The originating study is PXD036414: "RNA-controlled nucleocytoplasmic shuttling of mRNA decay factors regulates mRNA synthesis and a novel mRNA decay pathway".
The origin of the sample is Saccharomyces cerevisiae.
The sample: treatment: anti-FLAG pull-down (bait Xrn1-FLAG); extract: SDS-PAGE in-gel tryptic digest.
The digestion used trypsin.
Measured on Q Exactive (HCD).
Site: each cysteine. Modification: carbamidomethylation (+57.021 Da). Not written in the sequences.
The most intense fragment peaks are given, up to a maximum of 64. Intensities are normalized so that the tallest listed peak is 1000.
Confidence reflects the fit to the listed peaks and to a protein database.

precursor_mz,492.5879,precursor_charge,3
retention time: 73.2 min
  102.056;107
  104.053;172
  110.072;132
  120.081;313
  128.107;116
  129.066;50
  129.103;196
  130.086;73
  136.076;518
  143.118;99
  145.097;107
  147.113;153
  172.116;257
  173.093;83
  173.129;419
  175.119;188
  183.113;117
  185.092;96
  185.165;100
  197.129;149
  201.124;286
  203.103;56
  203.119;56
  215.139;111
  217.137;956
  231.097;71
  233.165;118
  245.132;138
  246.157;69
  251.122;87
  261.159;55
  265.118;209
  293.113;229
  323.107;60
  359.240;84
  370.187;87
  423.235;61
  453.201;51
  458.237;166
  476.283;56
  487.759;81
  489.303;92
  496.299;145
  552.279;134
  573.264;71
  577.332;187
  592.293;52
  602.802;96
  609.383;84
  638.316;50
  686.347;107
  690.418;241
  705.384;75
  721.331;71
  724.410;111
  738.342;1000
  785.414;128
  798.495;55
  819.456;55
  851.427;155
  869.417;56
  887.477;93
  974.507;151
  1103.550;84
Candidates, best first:
#1 VTATESYDIHIAR [very high]
Calculated monoisotopic mass: 1474.7416 Da
Precursor mass error: +0.2 ppm
Bonds covered: 11 of 12
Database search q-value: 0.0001
Taxon: Saccharomyces cerevisiae
Neutral mass: 1474.742 Da
Ions assigned:
  102.056;107 immonium E
  104.053;172 none
  110.072;132 immonium H
  120.081;313 none
  128.107;116 none
  129.066;50 none
  129.103;196 none
  130.086;73 none
  136.076;518 immonium Y
  143.118;99 none
  145.097;107 none
  147.113;153 none
  172.116;257 none
  173.093;83 none
  173.129;419 a(2)
  175.119;188 y(1)
  183.113;117 b(2)-H2O
  185.092;96 none
  185.165;100 none
  197.129;149 none
  201.124;286 b(2)
  203.103;56 none
  203.119;56 none
  215.139;111 none
  217.137;956 none
  231.097;71 none
  233.165;118 none
  245.132;138 none
  246.157;69 y(2)
  251.122;87 none
  261.159;55 none
  265.118;209 none
  293.113;229 none
  323.107;60 none
  359.240;84 y(3)
  370.187;87 none
  423.235;61 none
  453.201;51 none
  458.237;166 none
  476.283;56 none
  487.759;81 y(8)++
  489.303;92 none
  496.299;145 y(4)
  552.279;134 y(9)++
  573.264;71 none
  577.332;187 none
  592.293;52 none
  602.802;96 y(10)++
  609.383;84 y(5)
  638.316;50 y(11)++
  686.347;107 none
  690.418;241 none
  705.384;75 none
  721.331;71 none
  724.410;111 y(6)
  738.342;1000 none
  785.414;128 none
  798.495;55 none
  819.456;55 none
  851.427;155 none
  869.417;56 none
  887.477;93 y(7)
  974.507;151 y(8)
  1103.550;84 y(9)